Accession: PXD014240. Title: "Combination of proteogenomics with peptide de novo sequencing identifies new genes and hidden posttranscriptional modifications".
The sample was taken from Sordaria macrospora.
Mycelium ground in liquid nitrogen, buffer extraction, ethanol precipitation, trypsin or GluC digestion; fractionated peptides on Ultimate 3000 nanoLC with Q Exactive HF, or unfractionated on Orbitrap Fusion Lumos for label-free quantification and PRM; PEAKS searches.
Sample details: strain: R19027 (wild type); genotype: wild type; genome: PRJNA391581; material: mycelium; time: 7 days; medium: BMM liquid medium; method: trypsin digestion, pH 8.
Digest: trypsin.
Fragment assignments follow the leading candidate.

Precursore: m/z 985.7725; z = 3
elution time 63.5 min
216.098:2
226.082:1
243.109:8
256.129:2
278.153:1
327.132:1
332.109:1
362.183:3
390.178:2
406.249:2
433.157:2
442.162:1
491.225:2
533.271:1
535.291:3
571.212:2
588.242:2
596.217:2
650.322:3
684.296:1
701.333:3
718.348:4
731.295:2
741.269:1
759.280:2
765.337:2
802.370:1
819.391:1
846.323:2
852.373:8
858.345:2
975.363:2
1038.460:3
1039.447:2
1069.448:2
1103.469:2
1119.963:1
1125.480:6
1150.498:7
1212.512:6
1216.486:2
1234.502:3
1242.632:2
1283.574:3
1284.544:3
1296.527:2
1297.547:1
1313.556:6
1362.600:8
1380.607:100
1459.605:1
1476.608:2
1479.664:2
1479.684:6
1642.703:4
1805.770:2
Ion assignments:
- y2+ +MK, 278.153
- y3+ +K, 406.249
- y4+ +E, 535.291
- y5+ +D, 650.322
- y6+ +D, 765.337
- y7+ +S, 852.373
- y8+ +W, 1038.460
- y9+ +S, 1125.480
- y10+ +S, 1212.512
- y11+ +A, 1283.574
- y12+ +P, 1380.607
- y13+ +V, 1479.684
- y15+ +YY, 1805.770
- b3+ +NAG, 243.109
- b4+ +F, 390.178
- b5+ +T, 491.225
- b7+ +NI, 718.348
- b8+ +T, 819.391
- b11+ +SED, 1150.498
- b12+ +Y, 1313.556
- b13+ +Y, 1476.608
- y12-H2O+, 1362.600
- b3-NH3+, 226.082
- b6-NH3+, 588.242
- b7-NH3+, 701.333
- b8-NH3+, 802.370
- b12-NH3+, 1296.527
- b13-NH3+, 1459.605
- a4+, 362.183
- internal TN, 216.098
- internal PAS, 256.129
- internal YY, 327.132
- internal SED, 332.109
- internal TSED, 433.157
- internal DYY, 442.162
Proposed sequence: NAGFTNITSEDYYVPASSWSDDEKMK, 99%
Mods: none
Formula: C129H187N31O47S
Error: +1.4 ppm
Share of listed intensity explained: 83%
Backbone bonds with an ion: 19 of 25
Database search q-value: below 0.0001
Source protein: S-adenosyl-L-methionine-dependent methyltransferase (SMACR_09155, A0A8S8ZG61)